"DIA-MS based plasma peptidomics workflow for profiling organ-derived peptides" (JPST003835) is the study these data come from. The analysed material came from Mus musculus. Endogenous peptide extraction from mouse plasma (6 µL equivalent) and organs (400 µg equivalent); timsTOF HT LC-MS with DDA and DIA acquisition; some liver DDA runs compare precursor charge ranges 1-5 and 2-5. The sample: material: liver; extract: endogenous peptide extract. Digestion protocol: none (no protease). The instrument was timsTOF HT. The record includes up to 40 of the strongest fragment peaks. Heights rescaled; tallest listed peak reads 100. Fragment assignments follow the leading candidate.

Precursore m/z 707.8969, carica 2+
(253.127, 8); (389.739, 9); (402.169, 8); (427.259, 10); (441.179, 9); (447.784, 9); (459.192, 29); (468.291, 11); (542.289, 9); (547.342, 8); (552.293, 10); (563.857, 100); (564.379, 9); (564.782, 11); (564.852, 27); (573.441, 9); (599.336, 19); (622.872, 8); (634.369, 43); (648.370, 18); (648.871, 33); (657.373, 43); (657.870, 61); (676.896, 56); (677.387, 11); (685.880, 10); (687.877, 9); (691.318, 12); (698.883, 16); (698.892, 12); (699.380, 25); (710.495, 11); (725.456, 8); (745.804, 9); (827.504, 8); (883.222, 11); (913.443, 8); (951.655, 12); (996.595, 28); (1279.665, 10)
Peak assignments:
402.169	b3
441.179	b4-H2O
459.192	b4
542.289	b10²⁺
563.857	y11²⁺
648.370	b12²⁺
698.892	p-H2O²⁺
699.380	p-NH3²⁺
996.595	y10-NH3
Best match: (ac)-MDLGLAGRRALVT
Certainty: strong, 90%
Modified residues: acetylation on the N-terminus
Calculated mass: 1413.7762 Da
Error: +2.1 ppm
Intensity explained: 31%
Backbone bonds with an ion: 5 of 12
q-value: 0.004
Organism: Mus musculus
Measured neutral mass: 1413.779 Da
Order taken from the database: M1-D2, L5-A10, L11-V12